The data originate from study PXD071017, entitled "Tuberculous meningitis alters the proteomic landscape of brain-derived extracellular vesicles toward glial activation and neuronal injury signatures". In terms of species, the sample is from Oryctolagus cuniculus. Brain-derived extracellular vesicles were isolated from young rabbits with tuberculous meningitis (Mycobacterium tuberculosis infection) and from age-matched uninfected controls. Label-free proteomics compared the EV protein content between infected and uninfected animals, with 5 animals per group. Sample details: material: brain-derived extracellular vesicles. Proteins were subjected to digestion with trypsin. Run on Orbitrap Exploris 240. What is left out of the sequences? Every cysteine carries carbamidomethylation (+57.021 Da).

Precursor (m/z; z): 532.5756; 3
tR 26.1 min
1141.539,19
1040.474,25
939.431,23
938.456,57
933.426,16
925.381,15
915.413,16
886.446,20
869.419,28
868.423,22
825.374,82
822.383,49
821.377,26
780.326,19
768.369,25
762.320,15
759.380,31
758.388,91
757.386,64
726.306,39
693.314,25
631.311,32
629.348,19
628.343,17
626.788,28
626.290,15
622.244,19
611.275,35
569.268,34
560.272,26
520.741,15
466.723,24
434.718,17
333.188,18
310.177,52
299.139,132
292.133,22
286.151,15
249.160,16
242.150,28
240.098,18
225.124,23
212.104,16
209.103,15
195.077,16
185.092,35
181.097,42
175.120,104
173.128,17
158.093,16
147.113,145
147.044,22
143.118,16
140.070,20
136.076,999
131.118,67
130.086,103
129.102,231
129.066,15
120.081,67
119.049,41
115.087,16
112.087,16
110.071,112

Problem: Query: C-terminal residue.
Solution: Lysine (K).

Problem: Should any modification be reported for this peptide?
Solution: Modifications to report: none.

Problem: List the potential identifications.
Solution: YYQTTGNHASYYK [very high]

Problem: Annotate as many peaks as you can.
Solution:
ion	m/z
H immonium	110.071
y1-H2O	129.102
y1-NH3	130.086
Y immonium	136.076
y1	147.113
int HA	209.103
a2	299.139
y2	310.177
y9++	520.741
y4	560.272
y11-H2O++	626.290
y11-NH3++	626.788
y5	631.311
y6	768.369
y8	939.431
y9	1040.474
y10	1141.539